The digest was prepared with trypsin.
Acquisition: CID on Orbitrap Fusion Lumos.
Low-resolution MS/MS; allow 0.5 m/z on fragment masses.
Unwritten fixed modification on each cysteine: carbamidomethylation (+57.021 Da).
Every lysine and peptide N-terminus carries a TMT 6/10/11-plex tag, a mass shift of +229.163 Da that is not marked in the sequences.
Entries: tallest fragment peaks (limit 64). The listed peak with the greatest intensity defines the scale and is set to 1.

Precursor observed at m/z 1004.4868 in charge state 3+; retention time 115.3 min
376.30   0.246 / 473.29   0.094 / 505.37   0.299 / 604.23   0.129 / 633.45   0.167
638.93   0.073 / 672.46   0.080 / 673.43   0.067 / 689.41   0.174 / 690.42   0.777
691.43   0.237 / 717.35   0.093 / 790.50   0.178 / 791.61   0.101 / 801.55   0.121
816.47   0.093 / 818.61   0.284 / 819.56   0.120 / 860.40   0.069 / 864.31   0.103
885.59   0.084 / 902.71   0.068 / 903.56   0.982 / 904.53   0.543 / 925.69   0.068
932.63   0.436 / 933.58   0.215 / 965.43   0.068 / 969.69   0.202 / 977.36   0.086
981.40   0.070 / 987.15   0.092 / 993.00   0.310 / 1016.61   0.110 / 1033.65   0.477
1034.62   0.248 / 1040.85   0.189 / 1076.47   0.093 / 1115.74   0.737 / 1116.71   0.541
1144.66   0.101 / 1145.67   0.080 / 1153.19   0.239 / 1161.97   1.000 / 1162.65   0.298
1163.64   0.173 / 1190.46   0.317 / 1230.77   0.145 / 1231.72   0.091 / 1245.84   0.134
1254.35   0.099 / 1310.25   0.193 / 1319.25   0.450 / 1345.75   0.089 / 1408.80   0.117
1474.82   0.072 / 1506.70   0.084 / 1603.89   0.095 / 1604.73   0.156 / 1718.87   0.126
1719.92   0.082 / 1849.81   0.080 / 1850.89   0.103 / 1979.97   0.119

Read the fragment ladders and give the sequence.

The precursor at m/z 1004.4868, charge 3+, has a neutral mass of 3010.439 Da.

y-ion ladder, read starting at the C-terminus, from H2O plus a proton (19.018):
y1 376.30: +357.28 = K(+229.16)
y2 505.37: +129.07 = E
y3 633.45: +128.08 = Q
y4 690.42: +56.97 = G
y5 818.61: +128.19 = Q
y6 932.63: +114.02 = N
y7 1033.65: +101.02 = T
y8 1162.65: +129.00 = E
y10 1408.80: +246.15 = perhaps D + M, or F + V, or M(+15.99) + V (order unknown)
Delta (MH+ - last y): 1602.65 = residues not identified by this step

b ladder (N-terminus first), start = proton (1.007):
b(n) 473.29: +472.28 = perhaps D + Q, or E + N, or G + W, or R + S, after taking off the terminal +229.16 (order unknown)
b(n) 689.41: +216.12 = perhaps D + T, or E + S (order unknown)
b(n) 790.50: +101.09 = T
b(n) 903.56: +113.06 = L/I
b(n) 1115.74: +212.18 = perhaps D + P, or L/I + V (order unknown)
b(n) 1230.77: +115.03 = D
b(n) 1345.75: +114.98 = D
b(n) 1474.82: +129.07 = E
b(n) 1603.89: +129.07 = E
b(n) 1718.87: +114.98 = D
b(n) 1849.81: +130.94 = M

These singly charged ions give only part of the sequence: <gap 472.28><gap 216.12>TL<gap 212.18>DDEEDMETNQGQEK. L is written for L/I.

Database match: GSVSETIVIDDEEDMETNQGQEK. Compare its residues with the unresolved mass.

[+229.1629]-GSV accounts for the 472.28 gap (calc. 472.285).
SE accounts for the 216.12 gap (calc. 216.075).
VI accounts for the 212.18 gap (calc. 212.152).
The whole peptide comes to 3010.433 Da, against 3010.439 measured.

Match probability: 99%
Labelled peaks: 376.30 [y1 +K]; 505.37 [y2 +E]; 633.45 [y3 +Q]; 690.42 [y4 +G]; 818.61 [y5 +Q]; 932.63 [y6 +N]; 1033.65 [y7 +T]; 1162.65 [y8 +E]; 1408.80 [y10 +DM]; 473.29 [b3 +GSV]; 689.41 [b5 +SE]; 790.50 [b6 +T]; 903.56 [b7 +I]; 1115.74 [b9 +VI]; 1230.77 [b10 +D]; 1345.75 [b11 +D]; 1474.82 [b12 +E]; 1603.89 [b13 +E]; 1718.87 [b14 +D]; 860.40 [b14^2]; 1849.81 [b15 +M]; 925.69 [b15^2]; 1040.85 [b17^2 +ET]; 1190.46 [b20^2 +NQG]; 1254.35 [b21^2 +Q]; 672.46 [y4-18]; 801.55 [y5-17]; 1016.61 [y7-17]; 1144.66 [y8-18]; 885.59 [b7-18]; 1161.97 [y18^2 or b19^2]; 691.43 [y4 13C]; 791.61 [b6 13C]; 819.56 [y5 13C]; 904.53 [b7 13C]; 933.58 [y6 13C]; 1034.62 [y7 13C]; 1116.71 [b9 13C]; 1163.64 [y8 13C]; 1231.72 [b10 13C]; 1719.92 [b14 13C]; 1850.89 [b15 13C]